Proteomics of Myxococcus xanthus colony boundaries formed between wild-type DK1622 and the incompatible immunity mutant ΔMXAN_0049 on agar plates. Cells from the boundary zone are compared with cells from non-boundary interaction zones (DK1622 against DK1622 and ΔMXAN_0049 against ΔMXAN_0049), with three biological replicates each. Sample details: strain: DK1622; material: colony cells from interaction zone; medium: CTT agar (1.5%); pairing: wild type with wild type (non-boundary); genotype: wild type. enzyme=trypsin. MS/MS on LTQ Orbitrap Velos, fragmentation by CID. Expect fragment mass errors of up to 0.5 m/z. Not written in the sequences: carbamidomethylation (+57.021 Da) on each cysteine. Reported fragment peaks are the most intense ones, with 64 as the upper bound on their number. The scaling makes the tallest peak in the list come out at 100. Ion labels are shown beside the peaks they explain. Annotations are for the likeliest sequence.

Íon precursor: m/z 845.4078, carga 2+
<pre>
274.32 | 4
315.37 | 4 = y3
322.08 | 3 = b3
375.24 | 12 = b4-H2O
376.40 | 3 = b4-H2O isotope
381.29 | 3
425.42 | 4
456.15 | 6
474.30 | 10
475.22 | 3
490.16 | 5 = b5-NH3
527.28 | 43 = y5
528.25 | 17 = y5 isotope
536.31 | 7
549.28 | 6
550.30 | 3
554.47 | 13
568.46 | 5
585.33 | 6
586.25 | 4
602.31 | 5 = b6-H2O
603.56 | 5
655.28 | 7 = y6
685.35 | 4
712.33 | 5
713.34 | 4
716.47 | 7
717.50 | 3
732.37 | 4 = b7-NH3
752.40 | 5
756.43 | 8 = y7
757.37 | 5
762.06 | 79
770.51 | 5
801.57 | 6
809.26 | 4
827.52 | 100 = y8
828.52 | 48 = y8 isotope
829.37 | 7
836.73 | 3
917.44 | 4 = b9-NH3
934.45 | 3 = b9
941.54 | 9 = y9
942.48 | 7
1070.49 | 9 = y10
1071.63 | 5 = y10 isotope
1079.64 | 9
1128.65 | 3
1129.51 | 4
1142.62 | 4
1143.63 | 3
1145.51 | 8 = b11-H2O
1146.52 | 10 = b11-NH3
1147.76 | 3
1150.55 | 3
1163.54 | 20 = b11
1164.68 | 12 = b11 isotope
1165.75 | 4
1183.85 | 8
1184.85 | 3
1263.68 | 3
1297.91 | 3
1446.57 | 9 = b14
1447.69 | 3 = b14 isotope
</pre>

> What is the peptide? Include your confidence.
SYAANLENATQPDAPK
Estimated probability: 99%

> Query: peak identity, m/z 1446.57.
Identity of m/z 1446.57: b14 - the first 14 residues (SYAANLENATQPDA), charge 1+.

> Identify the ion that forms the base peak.
The peak at m/z 827.52 is y8: the last 8 residues (ATQPDAPK), charge 1+.